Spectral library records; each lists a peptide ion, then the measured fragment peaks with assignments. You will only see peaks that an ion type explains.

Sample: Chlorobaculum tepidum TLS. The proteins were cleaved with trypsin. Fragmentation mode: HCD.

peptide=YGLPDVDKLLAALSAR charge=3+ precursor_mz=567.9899
BEGIN PEAKS
> 185.09: 64 internal-PD-CO
> 185.13: 22 internal-LA
> 193.10: 103 a2
> 199.18: 38 internal-LL-CO
> 211.14: 26 internal-LP
> 213.09: 360 internal-PD
> 221.09: 567 b2
> 227.18: 26 internal-LL
> 244.13: 56 internal-DK
> 246.16: 29 y2
> 312.16: 128 internal-PDV
> 316.16: 41 b3-H2O
> 326.17: 25 internal-LPD
> 333.19: 180 y3
> 334.18: 80 b3
> 343.20: 25 internal-VDK
> 427.18: 268 internal-PDVD
> 446.27: 214 y4
> 456.28: 41 internal-VDKL
> 456.93: 173 y13 3+
> 471.81: 45 y9 2+
> 517.31: 397 y5
> 529.32: 48 y10 2+
> 555.28: 171 internal-PDVDK
> 578.86: 95 y11 2+
> 588.35: 782 y6
> 636.37: 152 y12 2+
> 668.36: 186 internal-PDVDKL
> 675.89: 54 y13-H2O 2+
> 684.90: 999 y13 2+
> 701.43: 650 y7
> 741.44: 48 y14 2+
> 769.95: 99 y15 2+
> 814.51: 500 y8
> 888.44: 31 b8
> 942.61: 203 y9
> 983.52: 35 b9-H2O
> 1001.53: 50 b9
> 1057.63: 238 y10
> 1114.61: 22 b10
> 1156.70: 67 y11
> 1271.73: 61 y12
> 1368.78: 28 y13
END PEAKS
Estimated probability: 99%

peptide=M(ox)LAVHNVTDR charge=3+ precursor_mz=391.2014
BEGIN PEAKS
> 197.13: 124 b2-CH4SO
> 233.13: 354 a2
> 268.17: 248 b3-CH4SO
> 273.12: 117 y2-NH3
> 290.15: 91 y2
> 308.17: 166 internal-AVH
> 332.17: 107 b3
> 367.23: 305 b4-CH4SO
> 371.19: 609 y6 2+
> 374.17: 149 y3-NH3
> 490.26: 533 y4
> 504.29: 85 b5-CH4SO
> 587.28: 243 y5-NH3
> 604.31: 999 y5
> 741.37: 295 y6
END PEAKS
Estimated probability: 99%